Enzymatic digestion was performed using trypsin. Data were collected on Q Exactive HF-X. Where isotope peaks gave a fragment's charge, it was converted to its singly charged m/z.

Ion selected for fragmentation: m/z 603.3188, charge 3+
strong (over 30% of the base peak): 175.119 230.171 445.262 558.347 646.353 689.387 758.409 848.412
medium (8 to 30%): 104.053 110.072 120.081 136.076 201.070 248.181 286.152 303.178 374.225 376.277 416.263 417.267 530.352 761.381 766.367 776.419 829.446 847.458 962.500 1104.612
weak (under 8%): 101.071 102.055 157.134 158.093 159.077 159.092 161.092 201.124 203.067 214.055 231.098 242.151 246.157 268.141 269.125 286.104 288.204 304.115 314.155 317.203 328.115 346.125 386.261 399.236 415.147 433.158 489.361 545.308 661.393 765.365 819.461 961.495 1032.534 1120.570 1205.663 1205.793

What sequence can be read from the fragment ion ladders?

The 3+ precursor ion, m/z 603.3188, has neutral mass 1806.935 Da.

y-ion series, C-terminus onward, starting at 19.018 (water plus a proton):
y1 175.119: +156.101 = R
y2 303.178: +128.059 = Q
y3 416.263: +113.085 = L/I
y4 545.308: +129.045 = E
y5 646.353: +101.045 = T
y6 761.381: +115.028 = D
y7 848.412: +87.031 = S
y8 961.495: +113.083 = L/I
y9 1032.534: +71.039 = A
From the last y ion up to MH+: 775.41 = a gap, not read here

b series from the N-terminal end, starting value H+ (1.007):
b1 317.203: +316.196 = S with the terminal +229.16
b2 374.225: +57.022 = G
b3 445.262: +71.037 = A
b4 558.347: +113.085 = L/I
b5 689.387: +131.040 = M
b6 776.419: +87.032 = S
b7 847.458: +71.039 = A

With a calculated mass of 1806.935 Da, (+229.16)-SGAIMSALSDTEIQR is the matched peptide. The steps do not tell L from I, so the letters chosen there are not shown by the ladders.

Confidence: confident
Annotated peaks:
101.071 Imm-Q
102.055 Imm-E
104.053 Imm-M
158.093 y1-NH3
159.077 int SA
175.119 y1
201.124 int LS
203.067 int SD
230.171 whole tag
231.098 int TE
242.151 int IQ
286.104 int SDT-H2O
286.152 y2-NH3
303.178 y2
304.115 int SDT
317.203 b1
328.115 int DTE-H2O
346.125 int DTE
374.225 b2
399.236 y3-NH3
416.263 y3
417.267 a3
433.158 int SDTE
445.262 b3
530.352 a4
545.308 y4
558.347 b4
646.353 y5
661.393 a5
689.387 b5
758.409 b6-H2O
761.381 y6
776.419 b6
819.461 a7
829.446 b7-H2O
847.458 b7
848.412 y7
961.495 y8
1032.534 y9